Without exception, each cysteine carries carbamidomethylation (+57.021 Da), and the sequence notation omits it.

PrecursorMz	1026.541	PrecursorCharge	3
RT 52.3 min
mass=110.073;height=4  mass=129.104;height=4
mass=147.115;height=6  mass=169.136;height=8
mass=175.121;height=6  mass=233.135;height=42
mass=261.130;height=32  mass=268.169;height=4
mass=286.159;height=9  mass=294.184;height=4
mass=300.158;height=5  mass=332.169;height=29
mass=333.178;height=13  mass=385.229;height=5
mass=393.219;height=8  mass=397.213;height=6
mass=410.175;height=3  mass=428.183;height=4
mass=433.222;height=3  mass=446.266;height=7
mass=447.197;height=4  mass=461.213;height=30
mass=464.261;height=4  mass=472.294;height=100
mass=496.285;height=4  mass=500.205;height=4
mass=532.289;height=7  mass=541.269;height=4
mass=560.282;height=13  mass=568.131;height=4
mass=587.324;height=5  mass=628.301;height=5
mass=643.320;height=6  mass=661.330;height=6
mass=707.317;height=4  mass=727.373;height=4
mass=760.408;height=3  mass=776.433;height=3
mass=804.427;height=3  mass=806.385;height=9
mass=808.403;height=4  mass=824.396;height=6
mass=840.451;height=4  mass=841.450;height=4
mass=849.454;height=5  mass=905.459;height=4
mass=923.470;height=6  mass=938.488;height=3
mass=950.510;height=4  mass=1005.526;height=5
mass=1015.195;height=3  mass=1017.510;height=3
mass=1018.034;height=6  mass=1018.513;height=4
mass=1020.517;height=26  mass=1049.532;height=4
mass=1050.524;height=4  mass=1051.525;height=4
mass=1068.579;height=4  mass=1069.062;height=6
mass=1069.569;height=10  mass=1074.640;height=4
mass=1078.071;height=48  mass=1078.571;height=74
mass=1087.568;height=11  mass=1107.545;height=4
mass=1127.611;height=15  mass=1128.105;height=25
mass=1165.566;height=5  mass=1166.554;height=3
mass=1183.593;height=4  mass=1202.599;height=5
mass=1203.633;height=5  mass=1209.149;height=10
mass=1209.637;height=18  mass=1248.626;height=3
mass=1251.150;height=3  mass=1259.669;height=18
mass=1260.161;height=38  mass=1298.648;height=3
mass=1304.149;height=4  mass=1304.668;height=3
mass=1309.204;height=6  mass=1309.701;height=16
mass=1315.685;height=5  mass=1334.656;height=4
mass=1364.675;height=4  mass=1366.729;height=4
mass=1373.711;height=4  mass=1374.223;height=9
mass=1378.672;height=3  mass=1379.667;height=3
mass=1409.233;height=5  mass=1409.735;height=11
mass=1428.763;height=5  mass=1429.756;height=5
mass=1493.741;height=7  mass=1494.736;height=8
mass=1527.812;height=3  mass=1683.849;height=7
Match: M[Oxidation]IAEVTYVPTGEDKVILDHTYVDPSLR
How sure: near certain
Mods: oxidation on M1; Calculated mass: 3076.5427 Da; Cleavages seen: 18 of 26; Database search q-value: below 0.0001; Source protein: N-acetyltransferase (CKN69_00025, A0A2R7ZX64); Location: 19-45
Fragment assignments: [(110.073, "imm. H"), (175.121, "y1"), (233.135, "a2"), (261.130, "b2"), (268.169, "b3-CH4SO"), (300.158, "int. AEV"), (332.169, "b3"), (397.213, "b4-CH4SO"), (461.213, "b4"), (472.294, "y4"), (496.285, "b5-CH4SO"), (500.205, "int. PTGED"), (532.289, "a5"), (560.282, "b5"), (587.324, "y5"), (628.301, "int. PTGEDK"), (643.320, "b6-H2O"), (661.330, "b6"), (806.385, "b7-H2O"), (824.396, "b7"), (849.454, "y7"), (905.459, "b8-H2O"), (923.470, "b8"), (938.488, "b17(2+)"), (950.510, "y8"), (1020.517, "b9"), (1069.062, "y19-H2O(2+)"), (1069.569, "y9-H2O"), (1078.071, "y19(2+)"), (1078.571, "y19(2+) M+1"), (1087.568, "y9"), (1127.611, "y20(2+)"), (1128.105, "y20(2+) M+1"), (1202.599, "y10"), (1209.149, "y21(2+)"), (1251.150, "y22-NH3(2+)"), (1259.669, "y22(2+)"), (1260.161, "y22(2+) M+1"), (1298.648, "y11-NH3"), (1309.204, "y23(2+)"), (1309.701, "y23(2+) M+1"), (1315.685, "y11"), (1373.711, "y24(2+)"), (1374.223, "y24(2+) M+1"), (1409.233, "y25(2+)"), (1409.735, "y25(2+) M+1"), (1428.763, "y12"), (1429.756, "y12 M+1"), (1527.812, "y13")]

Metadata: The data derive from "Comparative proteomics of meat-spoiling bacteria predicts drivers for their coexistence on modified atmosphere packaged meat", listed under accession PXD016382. Recorded for this sample: material: bacterial cells; medium: meat simulation medium; time: exponential growth phase. Digested with trypsin. How were the spectra acquired? On Q Exactive HF-X, using HCD.